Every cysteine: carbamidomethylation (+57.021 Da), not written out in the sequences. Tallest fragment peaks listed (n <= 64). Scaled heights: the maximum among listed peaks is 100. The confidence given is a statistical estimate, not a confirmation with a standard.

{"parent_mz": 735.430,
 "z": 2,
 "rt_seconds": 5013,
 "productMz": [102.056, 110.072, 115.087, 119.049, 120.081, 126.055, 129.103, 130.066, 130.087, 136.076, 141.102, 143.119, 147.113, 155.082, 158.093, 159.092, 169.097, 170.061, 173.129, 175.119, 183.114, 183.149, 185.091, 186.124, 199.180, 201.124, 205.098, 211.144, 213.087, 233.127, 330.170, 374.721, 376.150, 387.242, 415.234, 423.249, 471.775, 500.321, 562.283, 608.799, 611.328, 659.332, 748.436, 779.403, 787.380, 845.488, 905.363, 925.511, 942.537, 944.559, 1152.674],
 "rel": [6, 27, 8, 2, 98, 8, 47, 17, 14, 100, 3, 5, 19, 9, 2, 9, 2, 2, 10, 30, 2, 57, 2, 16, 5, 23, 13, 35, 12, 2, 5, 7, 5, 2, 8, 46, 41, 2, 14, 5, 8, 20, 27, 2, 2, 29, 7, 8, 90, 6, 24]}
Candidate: FGLPLPPPYLSLR
Match probability: 0.99
Molecular formula: C73H112N16O16
Explained intensity: 69%
Bond coverage: 7 of 12
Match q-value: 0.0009
Observed mass: 1468.845 Da
Residues the ladder does not order: F1-G2, P8-L12
Fragment annotation: y(1) = 175.119, y(6) = 748.436, y(6)++ = 374.721, y(7) = 845.488, y(7)++ = 423.249, y(8) = 942.537, y(8)++ = 471.775, y(10) = 1152.674, b(2) = 205.098, b(4) = 415.234, y(1)-NH3 = 158.093, y(8)-NH3 = 925.511, a(4) = 387.242, internal-LS-CO = 173.129, internal-LS-H2O = 183.114, internal-LP-CO = 183.149, internal-LS = 201.124, internal-LP = 211.144, immonium F = 120.081, immonium Y = 136.076

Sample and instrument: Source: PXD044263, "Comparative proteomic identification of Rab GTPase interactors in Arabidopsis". The sample originates from Arabidopsis thaliana. Recorded for this sample: strain: Col-0; material: roots; treatment: naphthyl acetic acid; dose: 5 µM; time: 3 days after treatment (17 days growth); medium: 0.3x Murashige and Skoog, 1% sucrose, liquid; extract: anti-GFP co-immunoprecipitation of crosslinked microsomes. The proteins underwent trypsin digestion. What were the spectra measured on? Q Exactive.